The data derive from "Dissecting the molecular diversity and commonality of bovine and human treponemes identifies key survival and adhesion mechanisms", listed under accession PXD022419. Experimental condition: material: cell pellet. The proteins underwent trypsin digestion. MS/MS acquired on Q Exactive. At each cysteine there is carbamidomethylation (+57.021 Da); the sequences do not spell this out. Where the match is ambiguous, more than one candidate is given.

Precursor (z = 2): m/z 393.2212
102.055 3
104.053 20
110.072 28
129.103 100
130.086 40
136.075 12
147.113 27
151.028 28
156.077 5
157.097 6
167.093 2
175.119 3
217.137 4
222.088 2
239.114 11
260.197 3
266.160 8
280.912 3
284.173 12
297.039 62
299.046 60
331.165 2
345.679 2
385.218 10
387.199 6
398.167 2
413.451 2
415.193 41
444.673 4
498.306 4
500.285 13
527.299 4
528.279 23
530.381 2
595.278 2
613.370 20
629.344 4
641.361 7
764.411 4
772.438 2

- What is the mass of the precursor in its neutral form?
  M = (m/z − 1.00728) × 2 = 784.428 Da.

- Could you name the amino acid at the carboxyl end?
  Lysine, i.e. K.

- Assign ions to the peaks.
  147.113 is y1, 284.173 is y2, 385.218 is y3, 498.306 is y4, 629.344 is y5, 157.097 is b2, 130.086 is y1-NH3, 266.160 is y2-H2O, 129.103 is a2, 239.114 is int(TH), 104.053 is imm(M), 110.072 is imm(H)

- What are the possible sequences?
  GVMLTHK (99%)

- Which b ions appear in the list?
  b2.